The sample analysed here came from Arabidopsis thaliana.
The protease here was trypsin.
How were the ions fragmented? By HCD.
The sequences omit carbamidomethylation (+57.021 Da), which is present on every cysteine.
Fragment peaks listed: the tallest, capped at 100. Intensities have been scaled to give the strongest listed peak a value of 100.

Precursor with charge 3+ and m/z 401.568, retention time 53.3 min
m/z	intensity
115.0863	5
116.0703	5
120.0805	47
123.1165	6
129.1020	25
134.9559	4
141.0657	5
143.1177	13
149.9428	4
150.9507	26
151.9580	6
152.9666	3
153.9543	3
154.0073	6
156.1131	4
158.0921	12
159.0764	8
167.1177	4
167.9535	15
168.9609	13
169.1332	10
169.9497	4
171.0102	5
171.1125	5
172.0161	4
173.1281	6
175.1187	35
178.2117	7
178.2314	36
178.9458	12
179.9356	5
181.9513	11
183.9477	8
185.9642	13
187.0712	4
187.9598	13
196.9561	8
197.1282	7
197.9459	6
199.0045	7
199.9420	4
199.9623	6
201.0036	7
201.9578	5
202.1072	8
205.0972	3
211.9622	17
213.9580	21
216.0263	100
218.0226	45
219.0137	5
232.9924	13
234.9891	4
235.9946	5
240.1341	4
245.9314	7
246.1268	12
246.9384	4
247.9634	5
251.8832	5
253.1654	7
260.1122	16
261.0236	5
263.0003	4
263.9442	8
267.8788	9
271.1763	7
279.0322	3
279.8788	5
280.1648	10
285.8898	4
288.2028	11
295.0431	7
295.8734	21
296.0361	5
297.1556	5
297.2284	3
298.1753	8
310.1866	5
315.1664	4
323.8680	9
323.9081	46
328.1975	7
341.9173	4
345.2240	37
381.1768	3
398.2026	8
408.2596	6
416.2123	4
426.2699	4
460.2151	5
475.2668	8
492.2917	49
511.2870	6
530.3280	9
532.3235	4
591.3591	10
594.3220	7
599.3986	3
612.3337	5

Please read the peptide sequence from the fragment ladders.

In neutral form, the 3+ precursor at m/z 401.568 has a mass of 1201.682 Da.

y series | from C-terminus | start H2O + H+ (19.018):
y1 175.1187: +156.1009 = R
y2 288.2028: +113.0841 = L/I
y3 345.2240: +57.0212 = G
y4 492.2917: +147.0677 = F
y5 591.3591: +99.0674 = V
Delta mass, final y ion to intact peptide (MH+): 611.33 = a gap (residues unknown)

The b-ion series, read from the N-terminus, with a start of 1.007 (one proton):
b? 187.0712: +186.0639 = a gap consistent with W, or A + D, or E + G
b? 315.1664: +128.0952 = K
b? 511.2870: +196.1206 = a gap consistent with P + V
b? 612.3337: +101.0467 = T

The steps fix [gap 186.0639]K[gap 196.1206]TVFGLR, where a mass stands for residues that they leave open. Leu and Ile weigh the same, so both are written L.

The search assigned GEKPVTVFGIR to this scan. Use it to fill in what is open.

186.0639 Da is GE, whose residues add up to 186.064.
196.1206 Da is PV, whose residues add up to 196.121.
Total: 1201.682 Da calculated, 1201.682 Da from the precursor.

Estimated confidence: firm, 99%
Matched peaks: imm(F) 120.0805, y1-NH3 158.0921, a2 159.0764, y1 175.1187, b2 187.0712, y2-NH3 271.1763, internal-PVT-H2O 280.1648, y2 288.2028, b3-H2O 297.1556, internal-PVT 298.1753, b3 315.1664, y3-NH3 328.1975, y3 345.2240, internal-KPVT 426.2699, y4-NH3 475.2668, y4 492.2917, b5 511.2870, y5 591.3591, b6-H2O 594.3220, b6 612.3337